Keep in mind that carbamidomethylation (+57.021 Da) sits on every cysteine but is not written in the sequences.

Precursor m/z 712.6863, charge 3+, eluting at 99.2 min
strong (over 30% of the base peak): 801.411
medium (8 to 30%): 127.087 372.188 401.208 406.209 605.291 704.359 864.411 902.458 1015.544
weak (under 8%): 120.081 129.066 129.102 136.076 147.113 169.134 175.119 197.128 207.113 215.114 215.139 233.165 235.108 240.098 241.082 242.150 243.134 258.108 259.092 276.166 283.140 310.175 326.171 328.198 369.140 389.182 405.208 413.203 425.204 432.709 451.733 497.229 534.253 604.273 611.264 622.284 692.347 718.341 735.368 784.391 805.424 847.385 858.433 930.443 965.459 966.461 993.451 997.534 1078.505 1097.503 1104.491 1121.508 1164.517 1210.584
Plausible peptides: {"AYK[+43.0058]SELEEQLTPVAEETR": 0.65, "[+43.0058]-AYKSELEEQLTPVAEETR": 0.20}
These differ only in where the modification sits.
Protein: Apolipoprotein E (APOE, P02649)
Measured neutral mass: 2135.037 Da
Peak annotations for the first candidate: 136.08 -> Imm-Y; 169.13 -> int(PV-CO); 175.12 -> y1+; 197.13 -> int(PV); 207.11 -> a2+; 215.14 -> int(LT); 235.11 -> b2+; 240.10 -> int(EQ-H2O); 241.08 -> int(EE-H2O); 242.15 -> int(QL); 243.13 -> int(EL); 258.11 -> int(EQ); 259.09 -> int(EE); 276.17 -> y2+; 389.18 -> b3-NH3+; 401.21 -> y7++; 405.21 -> y3+; 406.21 -> b3+; 432.71 -> b7++; 451.73 -> y8++; 497.23 -> b8++; 534.25 -> y4+; 604.27 -> b5-H2O+; 605.29 -> y5+; 622.28 -> b5+; 692.35 -> y12-H2O++; 704.36 -> y6+; 718.34 -> b6-NH3+; 735.37 -> b6+; 784.39 -> y7-NH3+; 801.41 -> y7+; 847.39 -> b7-NH3+; 864.41 -> b7+; 902.46 -> y8+; 965.46 -> a8+; 993.45 -> b8+; 997.53 -> y9-H2O+; 1015.54 -> y9+; 1104.49 -> b9-NH3+; 1121.51 -> b9+

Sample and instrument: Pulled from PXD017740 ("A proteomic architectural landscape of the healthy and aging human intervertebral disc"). Sample from Homo sapiens. Conditions of this sample: material: intervertebral disc; extract: 4M guanidine hydrochloride extract, tryptic peptides; fraction: high pH reversed-phase fraction 2. Enzymatic digestion was performed using trypsin. Measured on Orbitrap Fusion Lumos (HCD).